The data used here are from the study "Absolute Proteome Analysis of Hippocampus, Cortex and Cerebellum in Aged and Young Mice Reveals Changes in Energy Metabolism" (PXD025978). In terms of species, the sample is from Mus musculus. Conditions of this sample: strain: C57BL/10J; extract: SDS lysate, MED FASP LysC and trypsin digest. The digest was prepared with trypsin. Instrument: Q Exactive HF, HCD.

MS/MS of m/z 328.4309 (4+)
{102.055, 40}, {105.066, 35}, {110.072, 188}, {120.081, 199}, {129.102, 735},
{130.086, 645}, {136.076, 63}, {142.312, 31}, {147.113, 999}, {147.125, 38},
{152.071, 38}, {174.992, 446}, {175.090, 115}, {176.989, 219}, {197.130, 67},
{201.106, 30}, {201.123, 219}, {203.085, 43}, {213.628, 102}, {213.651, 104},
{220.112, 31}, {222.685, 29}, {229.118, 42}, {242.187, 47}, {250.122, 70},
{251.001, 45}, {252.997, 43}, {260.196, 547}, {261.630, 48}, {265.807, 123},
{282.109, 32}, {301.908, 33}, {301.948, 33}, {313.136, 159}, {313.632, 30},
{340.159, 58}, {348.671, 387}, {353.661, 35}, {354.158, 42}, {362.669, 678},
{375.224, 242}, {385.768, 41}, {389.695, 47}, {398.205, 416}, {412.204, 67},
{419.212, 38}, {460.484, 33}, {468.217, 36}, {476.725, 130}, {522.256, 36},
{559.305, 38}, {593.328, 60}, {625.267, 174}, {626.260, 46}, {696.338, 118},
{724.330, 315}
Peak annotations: y1 = 147.113 | y2 = 260.196 | y3 = 375.224 | b2 = 203.085 | b7 = 724.330 | b7^2 = 362.669 | b8^2 = 412.204 | y1-H2O = 129.102 | y1-NH3 = 130.086 | y2-H2O = 242.187 | b7-H2O^2 = 353.661 | b7-NH3^2 = 354.158 | a2 = 175.090 | a7 = 696.338 | internal-LD-CO = 201.123 | internal-LD = 229.118 | imm. H = 110.072
Match: VCGHRGNVLDIK
Probability: 99%
Also possible: none
Mods: none
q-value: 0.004
Protein match: Coronin-2A (Coro2a, Q8C0P5)
Protein's organism: Mus musculus
Observed mass: 1309.694 Da
Order not shown by the fragments: V1-C2, G3-N7